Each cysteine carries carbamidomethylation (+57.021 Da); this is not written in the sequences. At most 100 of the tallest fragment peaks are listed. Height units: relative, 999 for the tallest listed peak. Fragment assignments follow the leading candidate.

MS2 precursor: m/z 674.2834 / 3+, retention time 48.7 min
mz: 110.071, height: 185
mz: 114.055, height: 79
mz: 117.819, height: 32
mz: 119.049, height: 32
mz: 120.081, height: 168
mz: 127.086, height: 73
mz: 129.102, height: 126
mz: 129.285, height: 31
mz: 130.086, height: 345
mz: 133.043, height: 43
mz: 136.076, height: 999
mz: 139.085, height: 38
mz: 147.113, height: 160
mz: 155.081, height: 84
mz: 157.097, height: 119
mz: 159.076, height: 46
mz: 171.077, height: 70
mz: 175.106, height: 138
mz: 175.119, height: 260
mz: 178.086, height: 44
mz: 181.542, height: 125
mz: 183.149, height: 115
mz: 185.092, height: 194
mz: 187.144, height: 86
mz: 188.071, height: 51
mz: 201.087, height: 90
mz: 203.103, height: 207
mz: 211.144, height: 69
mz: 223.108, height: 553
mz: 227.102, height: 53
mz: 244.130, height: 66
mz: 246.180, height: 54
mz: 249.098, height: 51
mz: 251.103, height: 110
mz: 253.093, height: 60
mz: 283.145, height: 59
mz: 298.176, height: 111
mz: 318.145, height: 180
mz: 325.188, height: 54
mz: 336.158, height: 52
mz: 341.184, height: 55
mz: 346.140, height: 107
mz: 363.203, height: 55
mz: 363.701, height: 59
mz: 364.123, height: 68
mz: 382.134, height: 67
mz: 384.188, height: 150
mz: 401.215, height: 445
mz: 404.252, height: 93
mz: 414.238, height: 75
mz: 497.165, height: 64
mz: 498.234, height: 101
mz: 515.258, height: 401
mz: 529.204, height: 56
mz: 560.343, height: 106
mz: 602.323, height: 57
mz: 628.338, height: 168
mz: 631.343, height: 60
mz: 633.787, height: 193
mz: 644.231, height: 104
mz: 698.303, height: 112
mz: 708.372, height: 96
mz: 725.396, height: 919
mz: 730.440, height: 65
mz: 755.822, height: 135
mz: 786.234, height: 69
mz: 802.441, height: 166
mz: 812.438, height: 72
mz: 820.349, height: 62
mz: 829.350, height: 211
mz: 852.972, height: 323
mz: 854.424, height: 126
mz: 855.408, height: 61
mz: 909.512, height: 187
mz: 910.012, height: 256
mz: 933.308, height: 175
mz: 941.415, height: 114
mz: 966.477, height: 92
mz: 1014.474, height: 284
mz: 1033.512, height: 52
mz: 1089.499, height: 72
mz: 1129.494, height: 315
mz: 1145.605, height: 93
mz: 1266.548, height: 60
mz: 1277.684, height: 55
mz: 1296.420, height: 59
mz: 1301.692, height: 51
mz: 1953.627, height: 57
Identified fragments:
| m/z | ion |
|---|---|
| 110.071 | immonium H |
| 114.055 | b1 |
| 120.081 | immonium F |
| 133.043 | immonium C(cam) |
| 136.076 | immonium Y |
| 175.119 | y1 |
| 183.149 | internal-PL-CO |
| 201.087 | b2 |
| 211.144 | internal-PL |
| 223.108 | internal-SY-CO |
| 227.102 | internal-EP |
| 251.103 | internal-SY |
| 253.093 | internal-HD |
| 325.188 | internal-PLN |
| 336.158 | a3 |
| 346.140 | b3-H2O |
| 363.203 | y6++ |
| 364.123 | internal-DEH-H2O |
| 382.134 | internal-DEH |
| 384.188 | y3-NH3 |
| 401.215 | y3 |
| 497.165 | internal-DEHD |
| 498.234 | y4-NH3 |
| 515.258 | y4 |
| 529.204 | internal-FDEH |
| 628.338 | y5 |
| 633.787 | y10++ |
| 698.303 | y11++ |
| 708.372 | y6-NH3 |
| 725.396 | y6 |
| 755.822 | y12++ |
| 820.349 | y13-H2O++ |
| 829.350 | y13++ |
| 1014.474 | y8 |
| 1129.494 | y9 |
| 1266.548 | y10 |
Call: [Acetyl]-ASYFDEHDCEPLNPER
Match confidence: confident, 99%
Chemical formula: C86H121N23O32S; Precursor error: +0.7 ppm; Explained intensity: 57%; Cleavages seen: 13 of 15; Source protein: E3 ubiquitin-protein ligase RNF181 (Rnf181, Q9CY62); Location: 2-17; Species: Mus musculus; Measured neutral mass: 2019.828 Da; Residues the ladder does not order: C9-E10, P14-E15

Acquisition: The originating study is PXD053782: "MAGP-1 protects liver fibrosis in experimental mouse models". Source species: Mus musculus. Experimental condition: material: liver extracellular matrix scaffold; genotype: wild type (Mfap2+/+ littermate); treatment: carbon tetrachloride (CCl4) injection; time: 8 weeks of CCl4; extract: decellularized insoluble matrix, in-solution digest. Cleavage enzyme: trypsin. Which instrument and fragmentation? LTQ Orbitrap Elite and HCD.